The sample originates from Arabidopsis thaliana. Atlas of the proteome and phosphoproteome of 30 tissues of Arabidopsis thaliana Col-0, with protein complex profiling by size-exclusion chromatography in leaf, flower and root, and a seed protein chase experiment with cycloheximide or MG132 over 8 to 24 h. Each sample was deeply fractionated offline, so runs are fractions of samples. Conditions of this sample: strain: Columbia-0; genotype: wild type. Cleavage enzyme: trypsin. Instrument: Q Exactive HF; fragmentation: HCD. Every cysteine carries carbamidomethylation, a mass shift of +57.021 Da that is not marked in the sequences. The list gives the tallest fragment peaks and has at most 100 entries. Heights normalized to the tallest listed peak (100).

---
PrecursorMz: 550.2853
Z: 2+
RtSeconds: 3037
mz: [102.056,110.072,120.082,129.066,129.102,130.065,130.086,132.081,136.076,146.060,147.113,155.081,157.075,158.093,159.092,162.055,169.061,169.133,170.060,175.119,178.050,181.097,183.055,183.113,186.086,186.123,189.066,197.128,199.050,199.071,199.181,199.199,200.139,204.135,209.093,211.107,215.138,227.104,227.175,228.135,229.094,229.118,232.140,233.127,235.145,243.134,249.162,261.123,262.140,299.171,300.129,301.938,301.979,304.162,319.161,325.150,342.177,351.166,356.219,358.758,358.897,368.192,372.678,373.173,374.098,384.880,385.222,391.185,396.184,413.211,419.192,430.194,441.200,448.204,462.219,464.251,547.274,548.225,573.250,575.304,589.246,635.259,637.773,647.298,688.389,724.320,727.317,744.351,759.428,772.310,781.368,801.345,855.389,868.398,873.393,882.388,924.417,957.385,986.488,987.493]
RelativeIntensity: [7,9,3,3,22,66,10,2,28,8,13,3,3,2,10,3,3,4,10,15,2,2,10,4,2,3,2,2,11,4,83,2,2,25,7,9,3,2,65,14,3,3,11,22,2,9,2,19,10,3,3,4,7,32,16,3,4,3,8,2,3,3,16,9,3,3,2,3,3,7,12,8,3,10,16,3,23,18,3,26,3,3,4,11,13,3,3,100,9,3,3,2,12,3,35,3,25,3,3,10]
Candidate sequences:
1. LLEPVEDER (very strong)
Monoisotopic mass: 1098.5557 Da
Intensity explained: 40%
Fragment annotation:
102.056	imm(E)
158.093	y1-17
175.119	y1
199.181	a2
227.175	b2
304.162	y2
356.219	b3
372.678	y6^2+
419.192	y3
441.200	int. PVED
548.225	y4
647.298	y5
727.317	y6-17
744.351	y6
855.389	y7-18
873.393	y7
986.488	y8
Likely interfering peptide: LNNAILAEDK/2 at m/z 550.80, with y1 147.113, b2 228.135, y2 262.140, b3 342.177, y3 391.185, b4 413.211, y4 462.219, y5 575.304, y6 688.389, y7 759.428